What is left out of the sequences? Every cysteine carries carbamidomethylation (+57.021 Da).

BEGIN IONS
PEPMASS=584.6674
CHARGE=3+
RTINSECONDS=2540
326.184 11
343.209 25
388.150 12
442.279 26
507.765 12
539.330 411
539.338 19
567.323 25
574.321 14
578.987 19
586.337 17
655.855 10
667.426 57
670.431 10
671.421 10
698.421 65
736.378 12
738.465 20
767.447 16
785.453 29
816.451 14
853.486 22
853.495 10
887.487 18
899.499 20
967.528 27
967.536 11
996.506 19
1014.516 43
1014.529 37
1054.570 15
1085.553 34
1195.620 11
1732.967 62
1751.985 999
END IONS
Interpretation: RVEVTISNDAKPVAPR (99%)
Mods: none | Chemical formula: C75H130N24O24 | Mass error: +6.5 ppm | Intensity explained: 89% | Precursor neutral mass: 1750.980 Da | Residues the ladder does not order: R1-I6, A14-R16
Fragment matches: 326.18 (y3-NH3), 343.21 (y3), 388.15 (int SNDA), 442.28 (y4), 507.77 (b9++), 539.33 (y5), 567.32 (b5-H2O), 578.99 (prec-NH3+++), 655.86 (b12++), 667.43 (y6), 698.42 (b6), 738.47 (y7), 767.45 (b7-H2O), 785.45 (b7), 853.49 (y8), 899.50 (b8), 967.53 (y9), 996.51 (b9-H2O), 1014.52 (b9), 1054.57 (y10), 1085.55 (b10), 1751.99 (prec)

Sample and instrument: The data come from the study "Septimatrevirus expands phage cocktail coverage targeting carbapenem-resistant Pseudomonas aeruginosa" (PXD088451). Digestion was done with trypsin. Acquired on timsTOF HT.